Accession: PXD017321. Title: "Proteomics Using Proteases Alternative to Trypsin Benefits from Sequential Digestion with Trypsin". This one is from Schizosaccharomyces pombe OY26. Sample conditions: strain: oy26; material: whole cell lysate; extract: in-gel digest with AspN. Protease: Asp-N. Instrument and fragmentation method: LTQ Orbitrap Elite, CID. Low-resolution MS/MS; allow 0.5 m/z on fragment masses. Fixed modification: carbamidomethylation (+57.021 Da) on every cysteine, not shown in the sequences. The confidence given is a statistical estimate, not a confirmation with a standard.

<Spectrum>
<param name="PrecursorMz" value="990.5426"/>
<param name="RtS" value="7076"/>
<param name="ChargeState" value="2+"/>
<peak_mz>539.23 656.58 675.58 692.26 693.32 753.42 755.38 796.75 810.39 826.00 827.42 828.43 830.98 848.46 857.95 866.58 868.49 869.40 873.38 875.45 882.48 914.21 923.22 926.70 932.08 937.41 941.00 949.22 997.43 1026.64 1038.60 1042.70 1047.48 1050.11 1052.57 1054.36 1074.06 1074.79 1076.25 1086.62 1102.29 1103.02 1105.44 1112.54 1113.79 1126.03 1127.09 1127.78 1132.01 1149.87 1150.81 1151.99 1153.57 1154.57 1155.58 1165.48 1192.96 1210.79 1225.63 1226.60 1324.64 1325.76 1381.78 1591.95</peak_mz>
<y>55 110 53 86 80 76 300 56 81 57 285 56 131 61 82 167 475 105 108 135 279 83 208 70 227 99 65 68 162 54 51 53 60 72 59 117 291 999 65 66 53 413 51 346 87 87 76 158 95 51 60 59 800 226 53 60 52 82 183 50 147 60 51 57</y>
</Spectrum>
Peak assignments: b5-H2O (539.23), y8-NH3 (753.42), b7 (755.38), y9-NH3 (810.39), y9 (827.42), y9 M+1 (828.43), b8 (868.49), b8 M+1 (869.40), b18^2 (875.45), y18^2 (882.48), b19^2 (932.08), b9 (997.43), y12 (1112.54), b11 (1153.57), b11 M+1 (1154.57), y13 (1225.63), y13 M+1 (1226.60), b13 or y14 (1324.64), b14 (1381.78), b16 (1591.95)
ID: DTPSRVVIEGVGNGPLSALV (confidence 99%)
Chemical formula: C86H146N24O29
Calculated mass: 1979.0688 Da
Mass error: +1.0 ppm
Explained intensity: 45%
Cleavages seen: 9 of 19
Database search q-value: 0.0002
Taxon: Schizosaccharomyces pombe
Order taken from the database: D1-T2, P3-V7, G10-V11, G12-G14, P15-L16, S17-A18